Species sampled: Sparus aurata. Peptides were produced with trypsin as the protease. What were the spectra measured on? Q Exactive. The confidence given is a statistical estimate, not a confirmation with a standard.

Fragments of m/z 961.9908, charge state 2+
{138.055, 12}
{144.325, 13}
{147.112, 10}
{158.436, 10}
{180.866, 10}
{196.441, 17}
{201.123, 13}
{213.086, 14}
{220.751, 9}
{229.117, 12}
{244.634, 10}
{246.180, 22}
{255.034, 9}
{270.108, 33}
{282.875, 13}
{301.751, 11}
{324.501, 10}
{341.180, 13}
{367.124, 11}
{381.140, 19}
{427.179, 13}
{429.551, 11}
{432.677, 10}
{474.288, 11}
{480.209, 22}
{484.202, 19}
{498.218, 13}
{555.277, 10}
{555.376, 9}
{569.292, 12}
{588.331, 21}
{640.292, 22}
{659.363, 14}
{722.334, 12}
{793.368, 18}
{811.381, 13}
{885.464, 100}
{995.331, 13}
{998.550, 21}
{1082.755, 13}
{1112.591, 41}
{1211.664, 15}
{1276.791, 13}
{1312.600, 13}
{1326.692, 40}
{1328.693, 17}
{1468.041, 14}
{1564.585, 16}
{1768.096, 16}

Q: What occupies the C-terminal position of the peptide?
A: Residue: lysine (K).

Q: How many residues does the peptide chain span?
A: 18 residues long.

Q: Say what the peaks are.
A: 147.11 is y1 +K, 246.18 is y2 +V, 474.29 is y4 +ID, 588.33 is y5 +N, 885.46 is y8 +PEA, 998.55 is y9 +L, 1112.59 is y10 +N, 1211.66 is y11 +V, 1326.69 is y12 +D, 229.12 is b2 +VE, 498.22 is b5 +GPD, 811.38 is b8 +VDV, 480.21 is b5-H2O, 793.37 is b8-H2O, 201.12 is a2, 213.09 is internal-PD, 270.11 is internal-GPD, 427.18 is internal-PDVD, 640.29 is internal-PDVDVN

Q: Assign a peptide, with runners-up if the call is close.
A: {"VEGPDVDVNLPEANIDVK": "confident"}

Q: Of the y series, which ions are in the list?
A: y1, y2, y4, y5, y8, y9, y10, y11 and y12.

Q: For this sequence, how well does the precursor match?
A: The error is +2.0 ppm relative to the theoretical m/z of 961.9889.